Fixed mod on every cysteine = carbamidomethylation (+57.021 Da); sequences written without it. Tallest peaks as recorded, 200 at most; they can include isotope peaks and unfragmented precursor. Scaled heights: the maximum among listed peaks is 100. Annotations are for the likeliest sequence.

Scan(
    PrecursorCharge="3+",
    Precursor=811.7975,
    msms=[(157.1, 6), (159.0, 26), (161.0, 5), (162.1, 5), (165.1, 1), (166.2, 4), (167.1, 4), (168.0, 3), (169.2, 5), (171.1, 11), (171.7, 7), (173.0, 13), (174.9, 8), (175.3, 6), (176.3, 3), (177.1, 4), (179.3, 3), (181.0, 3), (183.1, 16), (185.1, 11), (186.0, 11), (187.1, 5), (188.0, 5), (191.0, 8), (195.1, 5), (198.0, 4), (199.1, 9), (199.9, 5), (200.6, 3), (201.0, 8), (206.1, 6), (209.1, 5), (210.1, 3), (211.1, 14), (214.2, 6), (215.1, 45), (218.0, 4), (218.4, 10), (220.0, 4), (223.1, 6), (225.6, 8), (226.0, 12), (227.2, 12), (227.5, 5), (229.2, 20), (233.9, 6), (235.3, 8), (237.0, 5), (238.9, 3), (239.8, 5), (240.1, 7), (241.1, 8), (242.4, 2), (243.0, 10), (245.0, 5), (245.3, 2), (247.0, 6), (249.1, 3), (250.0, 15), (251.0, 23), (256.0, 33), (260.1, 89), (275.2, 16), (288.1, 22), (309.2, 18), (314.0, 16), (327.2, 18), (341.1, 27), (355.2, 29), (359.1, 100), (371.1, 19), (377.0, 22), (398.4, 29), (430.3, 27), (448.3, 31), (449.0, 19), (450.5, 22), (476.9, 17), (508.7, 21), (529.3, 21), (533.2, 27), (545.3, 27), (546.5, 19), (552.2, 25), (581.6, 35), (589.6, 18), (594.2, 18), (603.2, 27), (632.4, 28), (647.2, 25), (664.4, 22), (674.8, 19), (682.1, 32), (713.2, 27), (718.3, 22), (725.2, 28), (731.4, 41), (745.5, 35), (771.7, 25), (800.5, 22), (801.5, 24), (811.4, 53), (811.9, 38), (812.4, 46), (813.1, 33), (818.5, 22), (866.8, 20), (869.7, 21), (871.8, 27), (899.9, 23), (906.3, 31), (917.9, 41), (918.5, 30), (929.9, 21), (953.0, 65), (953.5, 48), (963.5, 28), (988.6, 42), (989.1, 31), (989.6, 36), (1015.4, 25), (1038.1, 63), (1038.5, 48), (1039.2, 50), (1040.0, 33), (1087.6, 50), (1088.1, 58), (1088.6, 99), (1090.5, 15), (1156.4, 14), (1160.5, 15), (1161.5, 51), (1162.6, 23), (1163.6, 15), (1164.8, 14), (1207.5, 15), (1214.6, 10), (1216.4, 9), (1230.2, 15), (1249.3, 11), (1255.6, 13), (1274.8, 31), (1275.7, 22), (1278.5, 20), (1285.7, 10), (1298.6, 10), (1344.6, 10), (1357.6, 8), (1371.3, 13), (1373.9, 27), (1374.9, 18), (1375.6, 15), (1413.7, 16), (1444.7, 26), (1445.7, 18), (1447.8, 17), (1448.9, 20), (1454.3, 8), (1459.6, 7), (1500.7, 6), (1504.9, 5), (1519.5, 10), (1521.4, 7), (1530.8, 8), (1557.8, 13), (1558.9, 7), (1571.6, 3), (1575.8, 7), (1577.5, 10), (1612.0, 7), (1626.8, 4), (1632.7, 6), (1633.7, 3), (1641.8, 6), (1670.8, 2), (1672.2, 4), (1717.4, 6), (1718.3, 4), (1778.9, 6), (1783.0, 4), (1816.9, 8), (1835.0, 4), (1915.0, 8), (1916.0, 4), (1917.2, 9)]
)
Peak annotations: y3++ 188.0 | y5 533.2 | y7 731.4 | y8 818.5 | y12 1161.5 | y12++ 581.6 | y13 1274.8 | y14 1373.9 | y15 1444.7 | y16 1557.8 | y18++ 917.9 | y19++ 953.0 | y20++ 988.6 | y21++ 1038.1 | b3 359.1 | b5 529.3 | b3-H2O 341.1 | b18-NH3 1783.0 | y2 or b2 260.1 | y22++ or b22++ 1087.6 | y12 iso1 1162.6 | y13 iso1 1275.7 | y14 iso1 1374.9 | y15 iso1 1445.7 | y16 iso1 1558.9
ID: MKVVAAYLLAVLSGKASPTSADIK - 99%
PTMs: none
Molecular formula: C110H189N27O32S
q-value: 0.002
Stretches of unproven order: M1-V3, Y7-L8, S13-A16, P18-T19, S20-A21, D22-K24

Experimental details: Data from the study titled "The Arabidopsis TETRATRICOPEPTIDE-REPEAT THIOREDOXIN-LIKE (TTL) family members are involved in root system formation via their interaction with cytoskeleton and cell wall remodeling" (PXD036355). Sample origin: Arabidopsis thaliana. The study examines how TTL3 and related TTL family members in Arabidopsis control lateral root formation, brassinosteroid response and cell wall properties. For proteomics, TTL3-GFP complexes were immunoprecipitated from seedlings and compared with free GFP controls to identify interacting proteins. Sample conditions: material: seedlings (2-week-old); extract: anti-GFP immunoprecipitate. The protein sample was treated with trypsin for digestion. Instrument: Orbitrap Fusion. Low-resolution MS/MS; allow 0.5 m/z on fragment masses.